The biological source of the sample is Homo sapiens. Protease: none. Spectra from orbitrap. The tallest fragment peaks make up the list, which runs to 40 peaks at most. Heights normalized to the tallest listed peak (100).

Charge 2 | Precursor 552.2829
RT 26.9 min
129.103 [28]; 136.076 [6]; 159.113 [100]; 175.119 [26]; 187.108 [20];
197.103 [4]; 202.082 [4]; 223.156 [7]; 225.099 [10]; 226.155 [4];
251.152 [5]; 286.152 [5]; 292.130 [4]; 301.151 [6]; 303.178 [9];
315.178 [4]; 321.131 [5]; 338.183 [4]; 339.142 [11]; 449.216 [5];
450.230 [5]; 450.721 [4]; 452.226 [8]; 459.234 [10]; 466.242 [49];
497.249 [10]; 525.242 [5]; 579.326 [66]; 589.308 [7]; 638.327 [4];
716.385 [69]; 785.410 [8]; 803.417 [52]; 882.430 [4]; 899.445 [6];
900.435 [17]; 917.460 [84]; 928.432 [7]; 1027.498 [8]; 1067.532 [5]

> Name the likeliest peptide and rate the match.
SVNSHIYQR (very strong, 99%)

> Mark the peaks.
136.076	immonium Y
159.113	a2
175.119	y1
187.108	b2
197.103	int. SH-CO
202.082	int. NS
223.156	int. HI-CO
225.099	int. SH
251.152	int. HI
286.152	y2-NH3
292.130	int. YQ
301.151	b3
303.178	y2
321.131	int. NSH-H2O
338.183	int. SHI
339.142	int. NSH
449.216	y3-NH3
450.230	y7-H2O++
450.721	y7-NH3++
452.226	int. NSHI
459.234	y7++
466.242	y3
497.249	a5
525.242	b5
579.326	y4
638.327	b6
716.385	y5
785.410	y6-H2O
803.417	y6
899.445	y7-H2O
900.435	y7-NH3
917.460	y7

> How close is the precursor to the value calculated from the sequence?
The theoretical m/z is 552.2833, which gives an error of -0.6 ppm.